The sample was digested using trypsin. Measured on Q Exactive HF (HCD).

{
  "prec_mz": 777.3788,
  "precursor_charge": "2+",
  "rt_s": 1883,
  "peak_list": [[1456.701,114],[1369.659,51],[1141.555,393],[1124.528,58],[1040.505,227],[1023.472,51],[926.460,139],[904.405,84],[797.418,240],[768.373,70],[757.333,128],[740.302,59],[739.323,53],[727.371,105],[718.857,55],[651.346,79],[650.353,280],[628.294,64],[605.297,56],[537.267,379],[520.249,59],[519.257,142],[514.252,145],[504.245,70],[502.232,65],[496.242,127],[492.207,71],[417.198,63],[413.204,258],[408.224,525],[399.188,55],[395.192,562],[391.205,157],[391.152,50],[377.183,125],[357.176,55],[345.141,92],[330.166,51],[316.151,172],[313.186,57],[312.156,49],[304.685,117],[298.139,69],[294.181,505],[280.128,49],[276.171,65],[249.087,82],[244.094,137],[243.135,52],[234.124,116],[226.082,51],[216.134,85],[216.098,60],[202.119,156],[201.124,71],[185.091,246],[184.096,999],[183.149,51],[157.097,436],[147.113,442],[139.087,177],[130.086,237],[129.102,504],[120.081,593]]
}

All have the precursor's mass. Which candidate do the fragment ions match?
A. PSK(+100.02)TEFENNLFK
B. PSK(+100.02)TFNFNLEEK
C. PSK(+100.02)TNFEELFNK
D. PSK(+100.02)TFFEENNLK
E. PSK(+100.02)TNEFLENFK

Selected: E, PSK(+100.02)TNEFLENFK. A count of matched b and y ions gives 9 for A, 8 for B, 13 for C, 8 for D and 17 for E.

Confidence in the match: probable, 90%
Labelled peaks: {"120.081": "F immonium", "395.192": "b3-18", "408.224": "y3", "294.181": "y2", "129.102": "y1-18", "147.113": "y1", "157.097": "a2", "1141.555": "y9", "537.267": "y4", "650.353": "y5", "413.204": "b3", "185.091": "b2", "797.418": "y6", "130.086": "y1-17", "1040.505": "y8", "316.151": "internal SK(+100.02)", "514.252": "b4", "519.257": "y4-18", "926.460": "y7", "244.094": "internal NE", "757.333": "b6", "496.242": "b4-18", "1456.701": "y11", "345.141": "internal TNE", "904.405": "b7", "492.207": "internal TNEF", "768.373": "prec-18^2", "504.245": "internal NEFL", "298.139": "internal SK(+100.02)-18", "276.171": "y2-18", "628.294": "b5", "417.198": "internal SK(+100.02)T", "216.098": "internal TN", "740.302": "b6-17", "1124.528": "y9-17", "357.176": "internal LEN", "399.188": "internal SK(+100.02)T-18", "739.323": "b6-18", "243.135": "internal LE", "1023.472": "y8-17", "330.166": "internal K(+100.02)T", "1369.659": "y10", "226.082": "internal NE-18", "312.156": "internal K(+100.02)T-18"}